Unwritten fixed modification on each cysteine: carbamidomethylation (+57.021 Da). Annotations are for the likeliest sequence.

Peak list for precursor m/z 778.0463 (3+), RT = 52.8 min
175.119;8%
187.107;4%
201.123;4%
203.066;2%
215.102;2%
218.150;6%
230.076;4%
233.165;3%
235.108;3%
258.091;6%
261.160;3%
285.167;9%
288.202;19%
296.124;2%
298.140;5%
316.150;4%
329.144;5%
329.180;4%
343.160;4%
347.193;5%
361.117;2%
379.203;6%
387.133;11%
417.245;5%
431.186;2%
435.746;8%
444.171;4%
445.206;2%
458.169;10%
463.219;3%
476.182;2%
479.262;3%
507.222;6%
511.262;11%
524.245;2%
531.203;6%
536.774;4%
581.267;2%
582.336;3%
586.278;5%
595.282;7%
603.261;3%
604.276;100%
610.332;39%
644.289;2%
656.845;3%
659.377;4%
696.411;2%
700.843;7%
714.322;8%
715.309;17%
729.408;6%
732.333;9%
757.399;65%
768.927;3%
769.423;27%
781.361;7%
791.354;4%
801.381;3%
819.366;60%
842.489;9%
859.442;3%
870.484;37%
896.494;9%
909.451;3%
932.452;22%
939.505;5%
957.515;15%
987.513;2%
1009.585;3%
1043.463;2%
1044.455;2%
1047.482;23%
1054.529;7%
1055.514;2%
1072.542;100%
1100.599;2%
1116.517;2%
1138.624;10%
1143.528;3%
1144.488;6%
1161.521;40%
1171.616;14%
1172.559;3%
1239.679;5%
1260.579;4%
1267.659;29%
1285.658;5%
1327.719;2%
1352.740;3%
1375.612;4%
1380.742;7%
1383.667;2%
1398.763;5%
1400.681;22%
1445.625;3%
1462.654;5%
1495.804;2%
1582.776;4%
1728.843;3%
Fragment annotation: 218.150 y2 | 347.193 y3 | 507.222 y4 | 604.276 y5 | 732.333 y6 | 819.366 y7 | 932.452 y8 | 1047.482 y9 | 524.245 y9++ | 1161.521 y10 | 581.267 y10++ | 1260.579 y11 | 1375.612 y12 | 1462.654 y13 | 285.167 b2 | 511.262 b4 | 610.332 b5 | 757.399 b6 | 379.203 b6++ | 870.484 b7 | 435.746 b7++ | 957.515 b8 | 479.262 b8++ | 1072.542 b9 | 536.774 b9++ | 1171.616 b10 | 1285.658 b11 | 1400.681 b12 | 700.843 b12++ | 1728.843 b15 | 201.123 y2-NH3 | 329.180 y3-H2O | 714.322 y6-H2O | 715.309 y6-NH3 | 1144.488 y10-NH3 | 1445.625 y13-NH3 | 939.505 b8-H2O | 1054.529 b9-H2O | 1055.514 b9-NH3 | 1582.776 b14-H2O | 582.336 a5 | 729.408 a6 | 842.489 a7 | 187.107 internal DV-CO | 203.066 internal SD | 215.102 internal DV | 230.076 internal ND | 233.165 internal FL-CO | 258.091 internal PC | 261.160 internal FL | 298.140 internal LSD-H2O | 316.150 internal LSD | 329.144 internal DVN | 343.160 internal NDL | 361.117 internal CEA | 387.133 internal PCE | 444.171 internal DVND | 458.169 internal PCEA | 463.219 internal FLSD
Leading candidate: RQPEVFLSDVNDLSQPCEAK (prob. 0.99)
Mods: only the fixed ones | Theoretical neutral mass: 2331.1165 Da | Precursor error: +0.2 ppm | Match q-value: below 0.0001 | Residues the ladder does not order: R1-Q2, P3-E4, A19-K20

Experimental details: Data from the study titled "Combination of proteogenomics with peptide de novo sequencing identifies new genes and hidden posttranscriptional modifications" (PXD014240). The specimen is from Sordaria macrospora. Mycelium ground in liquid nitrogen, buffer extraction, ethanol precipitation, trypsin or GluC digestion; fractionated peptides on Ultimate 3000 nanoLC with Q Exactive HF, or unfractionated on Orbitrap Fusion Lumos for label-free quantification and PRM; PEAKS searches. The sample: strain: R19027 (wild type); genotype: wild type; genome: PRJNA391581; material: mycelium; time: 7 days; medium: BMM liquid medium; method: trypsin digestion, pH 8. The enzyme used for digestion was trypsin.